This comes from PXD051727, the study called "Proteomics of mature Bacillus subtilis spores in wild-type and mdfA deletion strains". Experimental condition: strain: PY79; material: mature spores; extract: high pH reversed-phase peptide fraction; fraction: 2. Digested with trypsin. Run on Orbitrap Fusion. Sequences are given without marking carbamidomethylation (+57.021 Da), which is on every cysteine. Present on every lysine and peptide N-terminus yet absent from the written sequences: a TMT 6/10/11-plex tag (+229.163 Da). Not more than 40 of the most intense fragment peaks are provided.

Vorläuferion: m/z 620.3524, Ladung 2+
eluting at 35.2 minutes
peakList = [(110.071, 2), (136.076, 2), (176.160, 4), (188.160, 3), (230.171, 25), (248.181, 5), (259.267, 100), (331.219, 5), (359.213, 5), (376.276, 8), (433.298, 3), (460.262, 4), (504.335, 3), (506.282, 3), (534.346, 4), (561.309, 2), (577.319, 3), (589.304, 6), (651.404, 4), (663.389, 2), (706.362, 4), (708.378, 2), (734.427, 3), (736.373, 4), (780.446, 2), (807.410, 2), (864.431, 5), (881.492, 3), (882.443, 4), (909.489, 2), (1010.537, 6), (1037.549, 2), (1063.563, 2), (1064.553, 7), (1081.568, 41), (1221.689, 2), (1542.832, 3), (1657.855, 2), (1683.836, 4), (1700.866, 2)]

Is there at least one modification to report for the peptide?
None to report.

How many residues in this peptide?
Number of residues: 7.

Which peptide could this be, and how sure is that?
EFAETGK [99%]

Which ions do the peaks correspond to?
tag ion at 230.171; a1 at 331.219; b1 at 359.213; y1 at 376.276; y2 at 433.298; b2 at 506.282; y3 at 534.346; b3 at 577.319; y4 at 663.389; b4 at 706.362; y5 at 734.427; b5 at 807.410; b6 at 864.431; y6 at 881.492